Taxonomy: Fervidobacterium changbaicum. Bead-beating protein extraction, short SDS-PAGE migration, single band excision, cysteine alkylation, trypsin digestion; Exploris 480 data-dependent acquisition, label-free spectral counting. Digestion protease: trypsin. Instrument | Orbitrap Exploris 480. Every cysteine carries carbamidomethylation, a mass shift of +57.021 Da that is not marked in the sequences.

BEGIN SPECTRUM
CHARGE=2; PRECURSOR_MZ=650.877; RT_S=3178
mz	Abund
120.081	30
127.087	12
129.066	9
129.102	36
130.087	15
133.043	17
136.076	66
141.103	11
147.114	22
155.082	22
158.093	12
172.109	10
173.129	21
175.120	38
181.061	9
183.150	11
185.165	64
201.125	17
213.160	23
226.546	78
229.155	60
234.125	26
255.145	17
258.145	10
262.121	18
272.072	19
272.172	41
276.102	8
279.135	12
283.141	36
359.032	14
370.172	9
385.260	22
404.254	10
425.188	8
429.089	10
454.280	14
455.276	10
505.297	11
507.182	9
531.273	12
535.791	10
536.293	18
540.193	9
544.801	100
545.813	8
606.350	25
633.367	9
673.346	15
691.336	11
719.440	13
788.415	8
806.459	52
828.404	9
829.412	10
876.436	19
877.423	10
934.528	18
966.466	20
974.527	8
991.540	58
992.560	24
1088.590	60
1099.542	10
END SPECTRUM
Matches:
* VLPGQSLTTGSLK	99%
Mods: none | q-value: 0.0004 | From protein: DNA-directed RNA polymerase subunit beta' (rpoC, A0ABX5QT54) | Stretches of unproven order: V1-L2, G10-L12
What each peak is:
- y(1)-H2O, 129.102
- y(1)-NH3, 130.087
- y(1), 147.114
- a(2), 185.165
- b(2), 213.160
- int(GSL), 258.145
- int(PGQ), 283.141
- int(PGQS), 370.172
- y(4), 404.254
- y(5), 505.297
- y(11)-H2O^2, 535.791
- y(11)-NH3^2, 536.293
- y(11)^2, 544.801
- y(6), 606.350
- y(7), 719.440
- y(8), 806.459
- y(9), 934.528
- y(10)-NH3, 974.527
- y(10), 991.540
- y(11), 1088.590